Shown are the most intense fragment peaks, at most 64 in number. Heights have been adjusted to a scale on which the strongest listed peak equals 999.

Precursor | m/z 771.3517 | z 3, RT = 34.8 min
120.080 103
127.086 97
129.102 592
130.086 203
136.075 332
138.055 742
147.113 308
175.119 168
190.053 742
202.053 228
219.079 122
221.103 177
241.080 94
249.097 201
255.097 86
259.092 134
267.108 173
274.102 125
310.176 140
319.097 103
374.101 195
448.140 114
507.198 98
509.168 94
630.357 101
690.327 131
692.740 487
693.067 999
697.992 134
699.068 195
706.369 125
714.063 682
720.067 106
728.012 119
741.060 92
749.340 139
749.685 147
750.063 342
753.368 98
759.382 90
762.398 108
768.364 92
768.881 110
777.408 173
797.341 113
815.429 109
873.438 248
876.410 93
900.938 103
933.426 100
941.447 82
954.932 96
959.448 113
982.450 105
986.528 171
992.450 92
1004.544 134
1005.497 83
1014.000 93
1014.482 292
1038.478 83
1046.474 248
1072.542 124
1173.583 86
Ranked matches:
#1 [Acetyl]-M[Oxidation]EEITDGVNNM[Oxidation]NLATDSQKK (prob. 99%)
Modifications: acetylation on the N-terminus, oxidation on M1 and oxidation on M11 | Elemental formula: C92H154N26O39S2 | Intensity explained: 25% | Bonds covered: 10 of 19 | Observed mass: 2311.033 Da
Fragment annotation: 147.113: y1 | 706.369: y6 | 777.408: y7 | 1004.544: y9 | 690.327: y12(2+) | 768.364: y14(2+) | 876.410: y16(2+) | 190.053: b1 | 319.097: b2 | 448.140: b3 | 129.102: y1-H2O | 130.086: y1-NH3 | 986.528: y9-H2O | 759.382: y14-H2O(2+) | 255.097: b2-CH4SO

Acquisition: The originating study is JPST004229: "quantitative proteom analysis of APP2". The sample derives from Arabidopsis thaliana. Digestion enzyme: trypsin. MS2 spectra: HCD, acquired on Orbitrap Exploris 480.